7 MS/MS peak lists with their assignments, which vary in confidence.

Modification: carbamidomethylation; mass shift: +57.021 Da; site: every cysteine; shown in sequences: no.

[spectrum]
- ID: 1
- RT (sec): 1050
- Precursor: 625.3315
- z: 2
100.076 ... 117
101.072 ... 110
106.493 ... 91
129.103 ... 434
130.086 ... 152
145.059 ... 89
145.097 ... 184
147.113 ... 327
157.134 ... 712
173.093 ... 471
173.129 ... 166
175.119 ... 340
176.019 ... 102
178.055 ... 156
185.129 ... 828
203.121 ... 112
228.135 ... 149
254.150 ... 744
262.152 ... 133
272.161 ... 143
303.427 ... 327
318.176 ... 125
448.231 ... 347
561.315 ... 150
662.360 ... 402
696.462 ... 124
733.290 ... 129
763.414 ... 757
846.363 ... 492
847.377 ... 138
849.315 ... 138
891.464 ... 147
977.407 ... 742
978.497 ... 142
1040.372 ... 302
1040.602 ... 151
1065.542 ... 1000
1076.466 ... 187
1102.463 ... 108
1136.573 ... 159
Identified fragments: {"y1 +R": 175.119, "y2 +S": 262.152, "y3 +W": 448.231, "y4 +I": 561.315, "y5 +T": 662.360, "y6 +T": 763.414, "y7 +Q": 891.464, "y8 +S": 978.497, "y9 +S": 1065.542, "y10 +A": 1136.573, "b2 +IA": 185.129, "b3 +S": 272.161, "b3-H2O": 254.150, "a2": 157.134, "immonium Q": 101.072}
Leading candidate: IASSQTTIWSR - 0.99
Modified residues: none | Theoretical neutral mass: 1248.6463 Da | Taxon: Homo sapiens | Observed mass: 1248.648 Da

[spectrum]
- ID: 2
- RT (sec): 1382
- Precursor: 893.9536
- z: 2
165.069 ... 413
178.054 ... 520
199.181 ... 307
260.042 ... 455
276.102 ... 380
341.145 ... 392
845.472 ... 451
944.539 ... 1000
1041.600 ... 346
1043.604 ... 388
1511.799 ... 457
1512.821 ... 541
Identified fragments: {"y7": 845.472, "y8 +V": 944.539, "y9 +V": 1043.604, "y13": 1511.799, "b2 +M(ox)Q": 276.102, "int(QPD)": 341.145}
Leading candidate: M(ox)QPDQQVVINCAIVR - 0.90
Modified residues: oxidation on M1 | Theoretical neutral mass: 1785.8866 Da | Taxon: Homo sapiens | Observed mass: 1785.893 Da

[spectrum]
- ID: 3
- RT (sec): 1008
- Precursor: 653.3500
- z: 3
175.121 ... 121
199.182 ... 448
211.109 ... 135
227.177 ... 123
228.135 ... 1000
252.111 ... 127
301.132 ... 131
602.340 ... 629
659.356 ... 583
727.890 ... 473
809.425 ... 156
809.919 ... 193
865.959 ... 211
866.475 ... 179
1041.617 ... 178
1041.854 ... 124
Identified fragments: {"y1 +R": 175.121, "y11^2": 602.340, "y12^2 +N": 659.356, "y13^2 +H": 727.890, "y14^2 +Y": 809.425, "y15^2 +I": 865.959, "b2 +VQ": 228.135, "b2-NH3": 211.109, "int(HN)": 252.111, "int(YH)": 301.132}
Leading candidate: VQIYHNPTANSFRVVGR - 0.90
Modified residues: none | Theoretical neutral mass: 1957.0282 Da | Taxon: Homo sapiens | Observed mass: 1957.028 Da

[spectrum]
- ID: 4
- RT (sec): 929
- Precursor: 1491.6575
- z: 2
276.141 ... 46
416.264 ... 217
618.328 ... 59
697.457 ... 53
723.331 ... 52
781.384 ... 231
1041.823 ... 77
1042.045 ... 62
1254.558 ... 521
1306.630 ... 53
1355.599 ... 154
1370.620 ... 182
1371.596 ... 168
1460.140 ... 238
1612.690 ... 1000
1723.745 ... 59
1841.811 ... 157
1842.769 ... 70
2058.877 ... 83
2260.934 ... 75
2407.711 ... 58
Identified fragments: {"y3 +LQR": 416.264, "y5 +SD": 618.328, "y6 +Y": 781.384, "y11": 1254.558, "y12 +T": 1355.599, "y14 +PC": 1612.690, "y16 +TQ": 1841.811, "b2 +M(ox)K": 276.141, "b7": 723.331, "b13": 1370.620, "y15-NH3": 1723.745}
Leading candidate: M(ox)KSSSSVTTSETQPCTPSSSDYSDLQR - 0.90
Modified residues: oxidation on M1 | Theoretical neutral mass: 2981.2866 Da | Taxon: Homo sapiens | Observed mass: 2981.300 Da

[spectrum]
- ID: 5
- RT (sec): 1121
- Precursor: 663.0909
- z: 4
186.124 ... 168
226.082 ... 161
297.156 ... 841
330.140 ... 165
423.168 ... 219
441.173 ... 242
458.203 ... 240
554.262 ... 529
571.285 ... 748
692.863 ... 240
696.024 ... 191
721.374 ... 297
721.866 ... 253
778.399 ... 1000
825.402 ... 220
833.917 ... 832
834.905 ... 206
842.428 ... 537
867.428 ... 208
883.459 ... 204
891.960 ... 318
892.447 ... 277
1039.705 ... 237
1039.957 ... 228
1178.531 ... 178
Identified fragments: {"y11^2": 692.863, "y12^2 +G": 721.374, "y13^2 +N": 778.399, "y14^2 +Q": 842.428, "y15^2 +V": 891.960, "b3 +QNS": 330.140, "b4 +Q": 458.203, "b5 +L": 571.285, "b8 +PAQ": 867.428, "y14-NH3^2": 833.917, "y15-NH3^2": 883.459, "b2-NH3": 226.082, "b4-NH3": 441.173, "b5-NH3": 554.262, "int(PAQ)": 297.156}
Leading candidate: QNSQLPAQVQNGPSQEELEIQRR - 0.90
Modified residues: none | Theoretical neutral mass: 2648.3267 Da | Taxon: Homo sapiens | Observed mass: 2648.334 Da

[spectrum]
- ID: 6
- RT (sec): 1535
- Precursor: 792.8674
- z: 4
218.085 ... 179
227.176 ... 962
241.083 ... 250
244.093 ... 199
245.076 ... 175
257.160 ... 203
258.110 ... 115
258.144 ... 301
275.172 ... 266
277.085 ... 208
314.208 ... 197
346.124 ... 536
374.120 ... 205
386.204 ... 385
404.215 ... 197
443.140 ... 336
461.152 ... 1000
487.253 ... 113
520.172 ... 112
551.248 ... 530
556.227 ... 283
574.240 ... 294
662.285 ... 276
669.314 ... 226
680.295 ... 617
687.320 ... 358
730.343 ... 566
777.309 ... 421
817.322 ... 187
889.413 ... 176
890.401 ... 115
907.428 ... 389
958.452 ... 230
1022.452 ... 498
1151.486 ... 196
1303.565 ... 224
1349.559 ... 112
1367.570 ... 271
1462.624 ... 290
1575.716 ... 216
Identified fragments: no ion series assigned
Leading candidate: unknown
Observed mass: 3167.440 Da

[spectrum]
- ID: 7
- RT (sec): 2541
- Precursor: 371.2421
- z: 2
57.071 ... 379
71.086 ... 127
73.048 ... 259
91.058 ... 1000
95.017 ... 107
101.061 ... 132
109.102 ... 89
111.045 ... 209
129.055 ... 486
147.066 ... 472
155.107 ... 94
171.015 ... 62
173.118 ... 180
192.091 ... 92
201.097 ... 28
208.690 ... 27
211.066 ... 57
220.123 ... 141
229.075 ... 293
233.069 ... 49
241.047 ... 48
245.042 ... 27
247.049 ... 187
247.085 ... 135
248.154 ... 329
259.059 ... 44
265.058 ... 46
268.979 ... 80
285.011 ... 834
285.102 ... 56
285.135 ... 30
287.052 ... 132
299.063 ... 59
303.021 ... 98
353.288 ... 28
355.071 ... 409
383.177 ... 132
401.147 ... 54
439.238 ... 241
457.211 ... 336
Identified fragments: no ion series assigned
Leading candidate: unassigned
Observed mass: 740.470 Da

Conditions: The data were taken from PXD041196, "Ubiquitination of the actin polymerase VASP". The sample derives from Homo sapiens. Sample conditions: strain: HEK293; material: immunoprecipitated Myc-VASP gel band; genotype: overexpression of Myc-tagged human VASP; treatment: MG-132; dose: 10 µM; time: 1 h; extract: Myc immunoprecipitation. Proteins were proteolysed with trypsin. Instrument: Q Exactive HF, HCD.